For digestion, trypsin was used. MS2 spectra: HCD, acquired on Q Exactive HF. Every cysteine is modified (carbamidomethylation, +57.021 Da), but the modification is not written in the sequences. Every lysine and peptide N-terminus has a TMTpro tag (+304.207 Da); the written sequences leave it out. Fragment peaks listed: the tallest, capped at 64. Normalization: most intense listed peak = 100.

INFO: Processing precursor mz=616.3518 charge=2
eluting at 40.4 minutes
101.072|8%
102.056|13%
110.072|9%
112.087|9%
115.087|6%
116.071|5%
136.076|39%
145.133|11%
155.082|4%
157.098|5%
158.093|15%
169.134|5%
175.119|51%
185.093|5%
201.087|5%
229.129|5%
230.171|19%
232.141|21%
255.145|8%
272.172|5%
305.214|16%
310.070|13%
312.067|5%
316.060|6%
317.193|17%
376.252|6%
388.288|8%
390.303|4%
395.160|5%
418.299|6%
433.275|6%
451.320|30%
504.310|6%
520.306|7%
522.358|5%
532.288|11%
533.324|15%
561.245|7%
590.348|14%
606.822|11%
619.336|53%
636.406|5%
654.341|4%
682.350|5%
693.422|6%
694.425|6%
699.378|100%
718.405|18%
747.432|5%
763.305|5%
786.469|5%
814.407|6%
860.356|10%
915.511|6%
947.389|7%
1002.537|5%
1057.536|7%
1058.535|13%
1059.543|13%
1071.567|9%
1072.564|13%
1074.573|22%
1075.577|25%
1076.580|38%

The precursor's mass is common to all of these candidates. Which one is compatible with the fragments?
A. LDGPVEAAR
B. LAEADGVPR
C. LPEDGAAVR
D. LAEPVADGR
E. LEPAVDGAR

A, which is LDGPVEAAR. Per candidate, the matched b and y ions number 9 for A, 4 for B, 3 for C, 4 for D and 3 for E.

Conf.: 0.99
Fragment annotation: imm(E) = 102.056; imm(R-NH3) = 112.087; y1-NH3 = 158.093; y1 = 175.119; y2-NH3 = 229.129; cleaved tag = 305.214; y3 = 317.193; a1 = 390.303; b1 = 418.299; b2 = 533.324; b3 = 590.348; y7-NH3 = 682.350; y7 = 699.378; b5 = 786.469; y8 = 814.407; b6 = 915.511